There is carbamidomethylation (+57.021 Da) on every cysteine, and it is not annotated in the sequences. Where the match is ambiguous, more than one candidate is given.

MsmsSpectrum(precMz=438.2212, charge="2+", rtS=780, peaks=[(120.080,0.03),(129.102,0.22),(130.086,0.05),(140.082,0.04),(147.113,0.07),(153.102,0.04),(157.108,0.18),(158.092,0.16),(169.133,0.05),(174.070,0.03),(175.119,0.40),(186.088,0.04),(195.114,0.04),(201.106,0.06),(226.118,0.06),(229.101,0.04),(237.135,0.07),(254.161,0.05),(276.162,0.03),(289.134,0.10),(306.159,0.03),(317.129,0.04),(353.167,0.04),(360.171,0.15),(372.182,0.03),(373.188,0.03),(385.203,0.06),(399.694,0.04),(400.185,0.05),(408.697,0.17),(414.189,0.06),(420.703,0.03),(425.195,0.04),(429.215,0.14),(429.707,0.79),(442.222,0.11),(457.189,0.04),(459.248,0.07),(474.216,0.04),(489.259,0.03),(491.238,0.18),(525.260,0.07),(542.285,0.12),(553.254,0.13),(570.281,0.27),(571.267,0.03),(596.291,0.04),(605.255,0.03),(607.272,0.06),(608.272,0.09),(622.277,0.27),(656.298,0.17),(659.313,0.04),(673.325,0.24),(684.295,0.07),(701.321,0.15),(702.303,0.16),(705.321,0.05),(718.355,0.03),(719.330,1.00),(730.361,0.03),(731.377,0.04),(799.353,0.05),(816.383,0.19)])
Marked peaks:
mz,ion
175.12,y1
306.16,y2
491.24,y4
622.28,y5
719.33,y6
360.17,y6++
254.16,b2
385.20,b3
442.22,b4
570.28,b5
701.32,b6
157.11,y1-H2O
158.09,y1-NH3
289.13,y2-NH3
474.22,y4-NH3
605.26,y5-NH3
702.30,y6-NH3
237.14,b2-NH3
425.20,b4-NH3
553.25,b5-NH3
684.30,b6-NH3
542.29,a5
673.33,a6
429.22,parent-H2O++
429.71,parent-NH3++
186.09,int GQ
201.11,int PM-CO
229.10,int PM
317.13,int MGQ
Interpretation: RPMGQMR
Chance of being right: 0.99
Other candidates: none
Formula: C34H62N14O9S2
Mass error: +1.5 ppm
Cleavages seen: 6 of 6
Precursor neutral mass: 874.428 Da

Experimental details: The sample was prepared from Mus musculus. Sample conditions: material: liver; extract: carbamyl-lysine peptide immunoenrichment. Enzyme: trypsin. The measurements used Orbitrap Fusion Lumos as the mass spectrometer and HCD for fragmentation.